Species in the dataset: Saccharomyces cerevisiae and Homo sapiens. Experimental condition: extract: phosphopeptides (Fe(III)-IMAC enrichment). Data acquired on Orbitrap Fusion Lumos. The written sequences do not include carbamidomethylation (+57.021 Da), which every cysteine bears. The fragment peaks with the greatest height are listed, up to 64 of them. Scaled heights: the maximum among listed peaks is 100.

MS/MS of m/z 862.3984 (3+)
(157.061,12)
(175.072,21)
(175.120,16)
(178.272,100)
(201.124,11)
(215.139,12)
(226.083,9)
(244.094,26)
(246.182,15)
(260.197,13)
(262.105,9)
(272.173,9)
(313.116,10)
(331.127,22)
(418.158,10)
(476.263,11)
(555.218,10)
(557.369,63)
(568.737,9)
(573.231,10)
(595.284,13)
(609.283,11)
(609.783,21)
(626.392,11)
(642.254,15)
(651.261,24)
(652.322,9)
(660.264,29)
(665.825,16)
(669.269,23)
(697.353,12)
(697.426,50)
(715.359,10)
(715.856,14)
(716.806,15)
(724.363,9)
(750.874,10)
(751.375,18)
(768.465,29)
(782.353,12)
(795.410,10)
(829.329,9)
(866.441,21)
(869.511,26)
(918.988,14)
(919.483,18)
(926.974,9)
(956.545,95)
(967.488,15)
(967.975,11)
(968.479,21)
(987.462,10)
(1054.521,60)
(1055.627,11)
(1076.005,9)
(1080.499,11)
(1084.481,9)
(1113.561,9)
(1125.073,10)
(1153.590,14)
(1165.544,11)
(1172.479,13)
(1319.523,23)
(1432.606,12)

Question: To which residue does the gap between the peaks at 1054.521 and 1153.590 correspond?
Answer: The step is 99.069; valine (V) has residue mass 99.068 and matches it.

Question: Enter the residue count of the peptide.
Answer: Peptide length = 25 residues.

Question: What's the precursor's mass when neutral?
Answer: The expression (m/z − 1.00728) × 3 evaluates to 2584.173 Da.

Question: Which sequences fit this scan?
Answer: SSSSSSQPEHSAM[+15.9949]LVSTAAS[+79.9663]PSLIK [99%]

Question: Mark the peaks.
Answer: b2-H2O 157.061 | b2 175.072 | int SL 201.124 | b3-H2O 244.094 | y2 260.197 | b3 262.105 | b4-H2O 331.127 | b5-H2O 418.158 | y5 557.369 | y6-H3PO4 626.392 | b7 651.261 | b13++ 660.264 | int PEHSAM[+15.9949] 669.269 | y7-H3PO4 697.426 | b14++ 716.806 | y6 724.363 | y8-H3PO4 768.465 | y7 795.410 | y8 866.441 | y9-H3PO4 869.511 | y18-H3PO4++ 918.988 | y18-H3PO4++ 13C 919.483 | y10-H3PO4 956.545 | y9 967.488 | y18++ 967.975 | y18++ 13C 968.479 | y10 1054.521 | y22-H3PO4++ 1113.561 | y11 1153.590 | b12 1172.479 | b13 1319.523 | b14 1432.606

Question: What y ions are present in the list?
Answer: y2, y5, y6, y7, y8, y9, y10, y11 and y18.

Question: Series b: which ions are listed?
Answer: b2, b3, b7, b12, b13 and b14.